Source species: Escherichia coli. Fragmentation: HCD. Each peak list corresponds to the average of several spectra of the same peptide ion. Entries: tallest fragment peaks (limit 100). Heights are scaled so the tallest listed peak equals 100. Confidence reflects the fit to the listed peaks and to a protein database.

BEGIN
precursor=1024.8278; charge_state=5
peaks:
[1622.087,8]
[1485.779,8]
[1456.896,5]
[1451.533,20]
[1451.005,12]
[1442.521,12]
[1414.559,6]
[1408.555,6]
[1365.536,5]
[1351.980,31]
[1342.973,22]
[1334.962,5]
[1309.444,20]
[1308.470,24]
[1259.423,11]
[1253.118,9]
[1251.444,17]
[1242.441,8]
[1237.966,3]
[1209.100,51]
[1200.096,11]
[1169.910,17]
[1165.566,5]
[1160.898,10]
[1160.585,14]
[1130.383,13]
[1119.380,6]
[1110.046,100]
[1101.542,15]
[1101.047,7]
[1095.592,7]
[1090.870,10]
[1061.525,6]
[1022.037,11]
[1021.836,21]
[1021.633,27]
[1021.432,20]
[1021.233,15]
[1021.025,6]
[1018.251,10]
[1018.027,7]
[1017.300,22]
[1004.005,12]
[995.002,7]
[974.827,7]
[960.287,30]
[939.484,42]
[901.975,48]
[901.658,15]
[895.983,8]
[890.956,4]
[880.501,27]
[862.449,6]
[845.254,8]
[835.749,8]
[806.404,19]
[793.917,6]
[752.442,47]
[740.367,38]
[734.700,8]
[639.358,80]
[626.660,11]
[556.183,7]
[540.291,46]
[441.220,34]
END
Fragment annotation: 441.22 = y(3), 540.29 = y(4), 556.18 = b(4), 626.66 = y(17)(3+), 639.36 = y(5), 740.37 = y(20)(3+), 752.44 = y(6), 793.92 = y(14)(2+), 806.40 = y(22)(3+), 845.25 = b(6), 862.45 = y(15)(2+), 880.50 = y(7), 890.96 = y(16)(2+), 901.98 = b(22)(3+), 939.48 = y(17)(2+), 960.29 = b(7), 974.83 = b(15)(2+), 995.00 = y(18)-18(2+), 1004.01 = y(18)(2+), 1017.30 = b(8), 1021.23 = precursor-18(5+), 1021.43 = precursor-17(5+), 1021.63 = precursor-17(5+) 13C, 1021.84 = precursor-17(5+) 13C2, 1022.04 = precursor-17(5+) 13C3, 1061.53 = y(19)(2+), 1090.87 = b(17)(2+), 1095.59 = y(9), 1101.05 = y(20)-18(2+), 1101.54 = y(20)-17(2+), 1110.05 = y(20)(2+), 1119.38 = b(18)(2+), 1130.38 = b(9), 1160.59 = y(21)(2+), 1160.90 = b(19)-18(2+), 1169.91 = b(19)(2+), 1200.10 = y(22)-18(2+), 1209.10 = y(22)(2+), 1242.44 = b(20)-18(2+), 1251.44 = b(20)(2+), 1259.42 = b(10), 1442.52 = b(24)-18(2+), 1451.53 = b(24)(2+), 1456.90 = b(38)(3+), 1485.78 = y(13), 1622.09 = b(27)(2+)
Call: HC(cam)EEC(cam)EDGLENYC(cam)DHMTGTYN(deam)SPTPDEPGHTLGGYSQQIVVHER
Assignment confidence: 98%
Modified residues: carbamidomethylation on C2, carbamidomethylation on C5, carbamidomethylation on C13 and deamidation on N21 | Chemical formula: C212H311N61O80S4 | Calculated monoisotopic mass: 5119.1026 Da | Backbone bonds with an ion: 27 of 43 | Source protein: Aldehyde reductase YahK (yahK, P75691) | Position in protein: 95-138 | Taxon: Escherichia coli